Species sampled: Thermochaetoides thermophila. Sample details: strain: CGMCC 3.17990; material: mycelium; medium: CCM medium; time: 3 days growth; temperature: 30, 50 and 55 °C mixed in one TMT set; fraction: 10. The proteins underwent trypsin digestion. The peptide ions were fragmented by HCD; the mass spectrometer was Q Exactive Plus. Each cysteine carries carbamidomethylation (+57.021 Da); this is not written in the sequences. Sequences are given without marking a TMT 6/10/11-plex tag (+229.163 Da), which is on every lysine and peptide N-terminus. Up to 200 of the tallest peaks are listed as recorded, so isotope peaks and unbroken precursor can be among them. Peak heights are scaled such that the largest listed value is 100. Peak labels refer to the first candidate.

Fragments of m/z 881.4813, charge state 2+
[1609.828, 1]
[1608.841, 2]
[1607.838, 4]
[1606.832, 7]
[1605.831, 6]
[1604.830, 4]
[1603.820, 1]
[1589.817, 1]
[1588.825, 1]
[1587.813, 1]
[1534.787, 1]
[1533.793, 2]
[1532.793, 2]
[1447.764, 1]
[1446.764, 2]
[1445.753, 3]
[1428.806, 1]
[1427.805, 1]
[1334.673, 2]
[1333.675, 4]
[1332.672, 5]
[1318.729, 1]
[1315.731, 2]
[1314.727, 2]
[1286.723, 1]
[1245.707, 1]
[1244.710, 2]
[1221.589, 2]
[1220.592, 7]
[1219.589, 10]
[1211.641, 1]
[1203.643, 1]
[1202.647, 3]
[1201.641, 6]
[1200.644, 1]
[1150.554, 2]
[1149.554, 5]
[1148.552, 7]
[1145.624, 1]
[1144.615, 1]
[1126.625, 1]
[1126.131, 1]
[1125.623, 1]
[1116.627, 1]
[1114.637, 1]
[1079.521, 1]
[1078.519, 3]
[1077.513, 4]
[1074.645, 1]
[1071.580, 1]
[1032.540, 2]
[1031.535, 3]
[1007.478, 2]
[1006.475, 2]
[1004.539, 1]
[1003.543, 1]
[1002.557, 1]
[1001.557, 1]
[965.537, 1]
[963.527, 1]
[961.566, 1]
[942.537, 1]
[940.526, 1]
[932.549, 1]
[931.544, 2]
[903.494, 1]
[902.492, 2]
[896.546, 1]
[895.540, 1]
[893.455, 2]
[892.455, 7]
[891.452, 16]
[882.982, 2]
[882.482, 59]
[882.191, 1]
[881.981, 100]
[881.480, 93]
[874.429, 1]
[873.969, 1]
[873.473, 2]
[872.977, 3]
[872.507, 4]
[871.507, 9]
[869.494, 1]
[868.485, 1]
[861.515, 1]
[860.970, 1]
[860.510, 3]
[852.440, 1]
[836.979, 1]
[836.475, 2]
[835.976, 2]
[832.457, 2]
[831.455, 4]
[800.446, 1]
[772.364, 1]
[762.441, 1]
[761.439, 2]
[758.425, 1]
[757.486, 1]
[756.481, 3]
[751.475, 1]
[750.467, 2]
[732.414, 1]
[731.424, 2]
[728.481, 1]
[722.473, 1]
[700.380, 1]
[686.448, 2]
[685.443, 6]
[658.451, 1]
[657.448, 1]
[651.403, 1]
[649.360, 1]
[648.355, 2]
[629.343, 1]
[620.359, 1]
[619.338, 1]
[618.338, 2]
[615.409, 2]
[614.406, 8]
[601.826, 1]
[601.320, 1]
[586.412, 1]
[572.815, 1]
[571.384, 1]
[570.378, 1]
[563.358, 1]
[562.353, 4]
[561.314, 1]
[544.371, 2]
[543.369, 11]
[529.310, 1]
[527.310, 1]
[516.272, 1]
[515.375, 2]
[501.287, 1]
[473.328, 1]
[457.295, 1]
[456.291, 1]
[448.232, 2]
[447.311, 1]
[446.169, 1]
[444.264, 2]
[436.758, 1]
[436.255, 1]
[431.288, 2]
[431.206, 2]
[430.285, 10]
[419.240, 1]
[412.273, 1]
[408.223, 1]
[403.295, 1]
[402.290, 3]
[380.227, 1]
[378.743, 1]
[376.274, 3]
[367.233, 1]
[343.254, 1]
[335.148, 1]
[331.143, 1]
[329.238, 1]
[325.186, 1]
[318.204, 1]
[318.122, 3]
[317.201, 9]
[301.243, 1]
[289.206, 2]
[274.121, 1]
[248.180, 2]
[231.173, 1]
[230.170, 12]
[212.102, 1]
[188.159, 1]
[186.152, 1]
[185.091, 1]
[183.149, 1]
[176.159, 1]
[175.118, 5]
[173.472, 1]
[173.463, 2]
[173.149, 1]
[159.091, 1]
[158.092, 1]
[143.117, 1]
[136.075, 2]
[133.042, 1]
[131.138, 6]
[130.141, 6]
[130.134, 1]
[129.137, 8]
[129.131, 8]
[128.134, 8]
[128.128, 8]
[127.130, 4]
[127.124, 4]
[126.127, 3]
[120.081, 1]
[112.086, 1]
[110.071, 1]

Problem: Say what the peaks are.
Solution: 112.086 = immonium R-NH3 | 126.127 = reporter | 127.124 = reporter | 127.130 = reporter | 128.128 = reporter | 128.134 = reporter | 129.131 = reporter | 129.137 = reporter | 130.134 = reporter | 130.141 = reporter | 131.138 = reporter | 133.042 = immonium C(cam) | 158.092 = y1-NH3 | 175.118 = y1 | 230.170 = whole tag | 231.173 = whole tag M+1 | 274.121 = int CL | 289.206 = a1 | 317.201 = b1 | 318.122 = y2-NH3 | 318.204 = b1 M+1 | 331.143 = int CLG | 335.148 = y2 | 402.290 = a2 | 403.295 = a2 M+1 | 412.273 = b2-H2O | 430.285 = b2 | 431.206 = y3-NH3 | 431.288 = b2 M+1 | 446.169 = int DCLG | 448.232 = y3 | 515.375 = a3 | 543.369 = b3 | 544.371 = b3 M+1 | 561.314 = y4 | 586.412 = a4 | 614.406 = b4 | 615.409 = b4 M+1 | 618.338 = y5 | 619.338 = y5 M+1 | 657.448 = a5 | 658.451 = a5 M+1 | 685.443 = b5 | 686.448 = b5 M+1 | 728.481 = a6 | 731.424 = y6 | 756.481 = b6 | 757.486 = b6 M+1 | 871.507 = b7 | 872.507 = b7 M+1 | 874.429 = y7-NH3 | 881.480 = p 2+ | 881.981 = p 2+ M+1 | 882.482 = p 2+ M+2 | 882.982 = p 2+ M+3 | 891.452 = y7 | 892.455 = y7 M+1 | 893.455 = y7 M+2 | 1003.543 = a8 | 1004.539 = a8 M+1 | 1006.475 = y8 | 1007.478 = y8 M+1 | 1031.535 = b8 | 1032.540 = b8 M+1 | 1077.513 = y9 | 1078.519 = y9 M+1 | 1079.521 = y9 M+2 | 1116.627 = a9 | 1144.615 = b9 | 1145.624 = b9 M+1 | 1148.552 = y10 | 1149.554 = y10 M+1 | 1150.554 = y10 M+2 | 1201.641 = b10 | 1202.647 = b10 M+1 | 1203.643 = b10 M+2 | 1219.589 = y11 | 1220.592 = y11 M+1 | 1221.589 = y11 M+2 | 1286.723 = a11 | 1314.727 = b11 | 1315.731 = b11 M+1 | 1332.672 = y12 | 1333.675 = y12 M+1 | 1334.673 = y12 M+2 | 1427.805 = b12 | 1428.806 = b12 M+1 | 1445.753 = y13 | 1446.764 = y13 M+1 | 1447.764 = y13 M+2

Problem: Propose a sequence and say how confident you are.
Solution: {"SLLAAADCLGIICR": "99%"}

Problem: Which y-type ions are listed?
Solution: y1, y2, y3, y4, y5, y6, y7, y8, y9, y10, y11, y12 and y13.

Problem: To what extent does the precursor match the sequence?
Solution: The m/z should be 881.4813 in theory, so the error is 0.0 ppm.

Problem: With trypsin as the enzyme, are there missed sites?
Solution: Count: 0.